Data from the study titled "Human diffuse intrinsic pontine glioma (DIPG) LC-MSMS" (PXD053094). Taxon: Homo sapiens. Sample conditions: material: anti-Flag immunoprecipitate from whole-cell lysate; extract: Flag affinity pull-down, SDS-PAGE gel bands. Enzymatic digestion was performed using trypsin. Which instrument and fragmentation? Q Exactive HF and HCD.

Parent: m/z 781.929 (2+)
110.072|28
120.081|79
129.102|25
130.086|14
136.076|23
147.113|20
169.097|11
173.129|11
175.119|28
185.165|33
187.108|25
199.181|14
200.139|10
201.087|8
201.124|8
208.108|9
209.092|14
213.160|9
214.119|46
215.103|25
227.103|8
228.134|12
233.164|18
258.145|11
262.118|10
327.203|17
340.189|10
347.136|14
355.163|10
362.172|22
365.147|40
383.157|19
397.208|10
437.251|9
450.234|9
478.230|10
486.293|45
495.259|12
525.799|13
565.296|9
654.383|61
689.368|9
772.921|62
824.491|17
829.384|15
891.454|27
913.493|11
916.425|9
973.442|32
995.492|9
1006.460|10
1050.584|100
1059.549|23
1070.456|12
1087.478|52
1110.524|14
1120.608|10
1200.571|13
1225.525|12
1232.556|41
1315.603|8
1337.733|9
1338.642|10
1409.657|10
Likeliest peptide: QPSSLPEGLPAPLEK - 90%
Modifications: none | Monoisotopic mass: 1561.8352 Da | Bond coverage: 6 of 14 | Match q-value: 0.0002 | Protein's organism: Homo sapiens | Neutral mass: 1561.843 Da
Annotated peaks:
m/z 147.11: y1
m/z 486.29: y4
m/z 654.38: y6
m/z 824.49: y8
m/z 1050.58: y10
m/z 525.80: y10++
m/z 1337.73: y13
m/z 129.10: y1-H2O
m/z 130.09: y1-NH3
m/z 258.15: y2-H2O
m/z 208.11: b2-H2O
m/z 209.09: b2-NH3
m/z 383.16: b4-NH3
m/z 495.26: b5-H2O
m/z 891.45: b9-H2O
m/z 1059.55: b11-H2O
m/z 772.92: parent-H2O++
m/z 340.19: int. LPE
m/z 397.21: int. LPEG
m/z 565.30: int. PEGLPA